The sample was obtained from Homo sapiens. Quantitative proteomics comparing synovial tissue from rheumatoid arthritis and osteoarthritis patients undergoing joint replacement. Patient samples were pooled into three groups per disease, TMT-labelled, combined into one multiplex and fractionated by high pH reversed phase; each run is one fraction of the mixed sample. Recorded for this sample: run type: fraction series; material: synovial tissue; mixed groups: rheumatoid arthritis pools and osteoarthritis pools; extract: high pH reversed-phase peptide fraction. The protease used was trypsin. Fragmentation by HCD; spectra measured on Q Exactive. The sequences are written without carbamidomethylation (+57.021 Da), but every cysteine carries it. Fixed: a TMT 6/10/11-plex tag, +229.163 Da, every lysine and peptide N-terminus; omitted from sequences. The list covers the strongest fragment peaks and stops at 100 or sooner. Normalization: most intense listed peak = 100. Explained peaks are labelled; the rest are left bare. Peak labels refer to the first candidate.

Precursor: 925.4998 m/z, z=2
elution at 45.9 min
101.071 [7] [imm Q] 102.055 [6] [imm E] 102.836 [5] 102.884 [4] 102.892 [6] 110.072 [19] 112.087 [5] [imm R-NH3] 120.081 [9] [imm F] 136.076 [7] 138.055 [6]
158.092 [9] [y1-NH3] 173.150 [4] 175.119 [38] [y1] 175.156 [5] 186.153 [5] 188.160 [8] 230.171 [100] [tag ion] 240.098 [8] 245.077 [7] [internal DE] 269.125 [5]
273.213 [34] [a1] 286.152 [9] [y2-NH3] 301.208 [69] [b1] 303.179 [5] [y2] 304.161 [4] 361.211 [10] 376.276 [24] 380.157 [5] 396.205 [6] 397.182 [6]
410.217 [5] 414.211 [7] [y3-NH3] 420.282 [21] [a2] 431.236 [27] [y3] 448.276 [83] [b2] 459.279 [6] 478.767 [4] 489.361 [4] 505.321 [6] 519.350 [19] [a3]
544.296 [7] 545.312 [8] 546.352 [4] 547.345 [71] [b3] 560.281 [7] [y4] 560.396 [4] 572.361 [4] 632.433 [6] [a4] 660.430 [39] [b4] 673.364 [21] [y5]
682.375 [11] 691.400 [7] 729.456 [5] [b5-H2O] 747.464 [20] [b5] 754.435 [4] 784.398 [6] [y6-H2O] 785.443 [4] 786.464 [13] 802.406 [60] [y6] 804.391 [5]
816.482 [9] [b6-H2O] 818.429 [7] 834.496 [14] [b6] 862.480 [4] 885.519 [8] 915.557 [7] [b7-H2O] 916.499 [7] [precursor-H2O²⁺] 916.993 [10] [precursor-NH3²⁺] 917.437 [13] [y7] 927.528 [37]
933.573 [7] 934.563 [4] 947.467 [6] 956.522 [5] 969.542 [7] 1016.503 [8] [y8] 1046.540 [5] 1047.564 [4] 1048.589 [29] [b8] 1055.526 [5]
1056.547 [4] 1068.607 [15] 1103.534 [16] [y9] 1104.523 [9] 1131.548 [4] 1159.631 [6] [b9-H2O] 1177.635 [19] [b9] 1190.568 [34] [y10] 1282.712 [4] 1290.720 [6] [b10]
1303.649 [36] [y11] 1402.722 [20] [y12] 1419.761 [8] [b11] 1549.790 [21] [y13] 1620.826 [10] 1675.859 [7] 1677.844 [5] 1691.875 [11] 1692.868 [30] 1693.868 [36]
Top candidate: AFVLSSVDELEQQR (very strong)
Mods: only the fixed ones; Monoisotopic mass: 1848.9784 Da; Error: +3.6 ppm; Matched intensity: 67%; Source protein: von Willebrand factor (VWF, P04275); Position in protein: 1437-1450; Organism: Homo sapiens; Precursor neutral mass: 1848.985 Da